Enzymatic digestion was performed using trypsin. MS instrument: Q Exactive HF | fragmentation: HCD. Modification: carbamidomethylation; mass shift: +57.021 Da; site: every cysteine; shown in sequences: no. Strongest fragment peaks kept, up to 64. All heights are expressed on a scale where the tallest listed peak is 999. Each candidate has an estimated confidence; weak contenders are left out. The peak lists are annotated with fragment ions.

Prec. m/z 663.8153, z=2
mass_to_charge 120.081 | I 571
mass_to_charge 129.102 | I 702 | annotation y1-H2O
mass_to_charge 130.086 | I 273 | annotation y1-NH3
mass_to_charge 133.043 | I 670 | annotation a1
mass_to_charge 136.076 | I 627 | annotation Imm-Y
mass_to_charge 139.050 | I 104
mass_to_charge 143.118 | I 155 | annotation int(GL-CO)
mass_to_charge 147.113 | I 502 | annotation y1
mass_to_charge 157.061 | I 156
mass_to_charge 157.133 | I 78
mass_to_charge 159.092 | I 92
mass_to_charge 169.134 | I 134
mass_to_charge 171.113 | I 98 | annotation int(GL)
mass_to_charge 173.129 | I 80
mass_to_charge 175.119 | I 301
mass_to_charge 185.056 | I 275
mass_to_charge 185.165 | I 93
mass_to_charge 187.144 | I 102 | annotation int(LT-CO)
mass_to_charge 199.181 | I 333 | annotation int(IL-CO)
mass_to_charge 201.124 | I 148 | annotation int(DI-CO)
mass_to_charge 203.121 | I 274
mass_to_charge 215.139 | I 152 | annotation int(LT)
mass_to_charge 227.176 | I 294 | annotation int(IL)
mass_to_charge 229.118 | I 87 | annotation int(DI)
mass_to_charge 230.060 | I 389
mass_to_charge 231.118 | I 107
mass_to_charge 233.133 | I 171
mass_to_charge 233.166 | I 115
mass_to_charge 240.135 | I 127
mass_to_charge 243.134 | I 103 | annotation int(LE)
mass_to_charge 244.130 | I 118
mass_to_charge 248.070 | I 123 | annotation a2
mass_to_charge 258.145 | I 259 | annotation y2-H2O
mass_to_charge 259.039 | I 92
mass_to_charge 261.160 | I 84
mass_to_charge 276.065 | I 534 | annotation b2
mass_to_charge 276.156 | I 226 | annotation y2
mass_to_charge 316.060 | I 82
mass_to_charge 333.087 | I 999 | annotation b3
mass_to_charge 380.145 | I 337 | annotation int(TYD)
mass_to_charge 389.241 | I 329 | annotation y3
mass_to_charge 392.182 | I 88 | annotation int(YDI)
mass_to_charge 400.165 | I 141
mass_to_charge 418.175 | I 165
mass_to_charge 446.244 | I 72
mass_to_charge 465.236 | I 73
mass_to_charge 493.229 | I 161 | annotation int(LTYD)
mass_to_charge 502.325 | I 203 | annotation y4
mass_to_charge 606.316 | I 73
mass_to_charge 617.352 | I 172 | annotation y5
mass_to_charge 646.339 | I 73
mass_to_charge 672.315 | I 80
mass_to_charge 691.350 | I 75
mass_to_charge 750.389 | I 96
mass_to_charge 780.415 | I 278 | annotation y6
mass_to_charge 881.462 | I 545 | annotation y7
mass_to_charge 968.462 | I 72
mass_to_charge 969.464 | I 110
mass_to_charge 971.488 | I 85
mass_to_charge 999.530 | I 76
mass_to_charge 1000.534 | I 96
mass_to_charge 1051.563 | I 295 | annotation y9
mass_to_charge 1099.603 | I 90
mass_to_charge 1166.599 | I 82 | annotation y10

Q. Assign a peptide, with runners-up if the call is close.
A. CDGLTYDILEK (confidence 0.99)

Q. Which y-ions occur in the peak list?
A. y1, y2, y3, y4, y5, y6, y7, y9 and y10.

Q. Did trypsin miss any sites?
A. No, none.

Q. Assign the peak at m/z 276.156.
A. Peak at m/z 276.156, assigned y2: the last 2 residues (EK), charge 1+.

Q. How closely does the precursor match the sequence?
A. With a calculated m/z of 663.8159, the error comes to -1.0 ppm.